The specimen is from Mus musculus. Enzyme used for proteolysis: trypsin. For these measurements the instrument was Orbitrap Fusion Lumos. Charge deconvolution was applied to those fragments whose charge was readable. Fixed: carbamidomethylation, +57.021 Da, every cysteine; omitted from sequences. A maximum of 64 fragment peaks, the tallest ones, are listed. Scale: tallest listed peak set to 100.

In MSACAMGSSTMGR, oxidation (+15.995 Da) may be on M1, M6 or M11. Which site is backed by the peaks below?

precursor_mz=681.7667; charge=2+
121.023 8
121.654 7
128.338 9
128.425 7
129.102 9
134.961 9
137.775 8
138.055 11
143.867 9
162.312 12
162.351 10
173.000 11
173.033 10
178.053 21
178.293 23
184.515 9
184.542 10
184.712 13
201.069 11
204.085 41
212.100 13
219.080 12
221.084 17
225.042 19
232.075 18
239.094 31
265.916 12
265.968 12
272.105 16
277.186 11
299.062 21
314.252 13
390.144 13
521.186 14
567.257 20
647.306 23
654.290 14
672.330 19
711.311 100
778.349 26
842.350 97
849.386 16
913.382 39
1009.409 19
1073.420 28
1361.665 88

Result: site M11, MSACAMGSSTM(+15.99)GR. On the basis of y5 at 567.257, y6 at 654.290 and y7 at 711.311, the site that fits is M11, not M6. The ions y7 at 711.311, y8 at 842.350 and y9 at 913.382 fit M11 and not M1.

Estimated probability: 99%
Labelled peaks: 201.069 = b2-H2O, 219.080 = b2, 272.105 = b3-H2O, 390.144 = int(SACA), 521.186 = b5, 567.257 = y5, 654.290 = y6, 711.311 = y7, 778.349 = y8-CH4SO, 842.350 = y8, 849.386 = y9-CH4SO, 913.382 = y9, 1073.420 = y10